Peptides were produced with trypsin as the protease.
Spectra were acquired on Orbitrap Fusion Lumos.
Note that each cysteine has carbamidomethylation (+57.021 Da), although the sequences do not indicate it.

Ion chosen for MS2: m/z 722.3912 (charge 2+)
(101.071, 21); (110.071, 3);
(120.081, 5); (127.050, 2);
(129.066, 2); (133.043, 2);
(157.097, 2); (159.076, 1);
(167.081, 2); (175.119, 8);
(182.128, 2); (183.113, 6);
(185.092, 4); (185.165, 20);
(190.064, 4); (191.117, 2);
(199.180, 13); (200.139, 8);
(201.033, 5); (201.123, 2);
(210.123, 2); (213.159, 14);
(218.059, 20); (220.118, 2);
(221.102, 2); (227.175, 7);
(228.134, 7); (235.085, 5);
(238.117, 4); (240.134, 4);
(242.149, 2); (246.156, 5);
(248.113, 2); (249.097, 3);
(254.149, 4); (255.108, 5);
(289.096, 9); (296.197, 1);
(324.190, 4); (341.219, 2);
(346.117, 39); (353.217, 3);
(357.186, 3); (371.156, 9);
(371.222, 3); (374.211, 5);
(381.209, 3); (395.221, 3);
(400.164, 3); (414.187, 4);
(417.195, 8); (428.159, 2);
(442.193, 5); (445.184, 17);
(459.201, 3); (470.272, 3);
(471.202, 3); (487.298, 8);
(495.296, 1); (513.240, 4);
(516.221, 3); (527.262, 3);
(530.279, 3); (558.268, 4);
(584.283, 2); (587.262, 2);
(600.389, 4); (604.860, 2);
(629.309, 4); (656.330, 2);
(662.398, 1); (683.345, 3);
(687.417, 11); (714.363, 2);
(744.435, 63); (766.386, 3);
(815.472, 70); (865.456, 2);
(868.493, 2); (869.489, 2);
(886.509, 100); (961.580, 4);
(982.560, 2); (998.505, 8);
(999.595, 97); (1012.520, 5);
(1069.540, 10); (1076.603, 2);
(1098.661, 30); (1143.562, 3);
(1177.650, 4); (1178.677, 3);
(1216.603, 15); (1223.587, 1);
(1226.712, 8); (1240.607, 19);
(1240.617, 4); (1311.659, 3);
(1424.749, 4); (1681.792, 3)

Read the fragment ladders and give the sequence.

With a charge of 2+, the precursor at m/z 722.3912 amounts to 1442.768 Da as a neutral molecule.

From the C-terminus, the y series, with water plus one proton (19.018) as its origin:
y1 175.119: +156.101 = R
y2 246.156: +71.037 = A
y3 374.211: +128.055 = Q
y4 487.298: +113.087 = L/I
y5 600.389: +113.091 = L/I
y6 687.417: +87.028 = S
y7 744.435: +57.018 = G
y8 815.472: +71.037 = A
y9 886.509: +71.037 = A
y10 999.595: +113.086 = L/I
y11 1098.661: +99.066 = V
y12 1226.712: +128.051 = Q
Remainder from the last y ion to MH+: 217.06 = a gap that could be C(+57.02) + G

b ladder (N-terminus first), start = proton (1.007):
b2 218.059: +217.052 = a gap that could be C(+57.02) + G
b3 346.117: +128.058 = Q
b4 445.184: +99.067 = V
b5 558.268: +113.084 = L/I
b6 629.309: +71.041 = A

Result: [217.052 Da]QVLAAGSLLQAR, incomplete where a mass is shown. Read L as L or I.

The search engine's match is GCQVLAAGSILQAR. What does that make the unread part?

- GC[+57.0215]: calculated 217.052, observed 217.052
The whole peptide comes to 1442.766 Da, against 1442.768 measured.

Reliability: 0.99
Peak annotations: {"101.071": "Imm-Q", "129.066": "internal-AG", "133.043": "Imm-C(cam)", "175.119": "y1", "183.113": "internal-SI-H2O", "185.165": "internal-VL-CO", "190.064": "a2", "199.180": "internal-IL-CO", "200.139": "internal-QV-CO", "201.123": "internal-SI", "213.159": "internal-VL", "218.059": "b2", "227.175": "internal-IL", "228.134": "internal-QV", "242.149": "internal-LQ", "246.156": "y2", "289.096": "internal-CQ", "341.219": "internal-QVL", "346.117": "b3", "357.186": "y3-NH3", "374.211": "y3", "428.159": "b4-NH3", "445.184": "b4", "470.272": "y4-NH3", "487.298": "y4", "530.279": "a5", "558.268": "b5", "600.389": "y5", "604.860": "y12-H2O^2", "629.309": "b6", "687.417": "y6", "744.435": "y7", "815.472": "y8", "868.493": "y9-H2O", "869.489": "y9-NH3", "886.509": "y9", "982.560": "y10-NH3", "999.595": "y10", "1098.661": "y11", "1226.712": "y12"}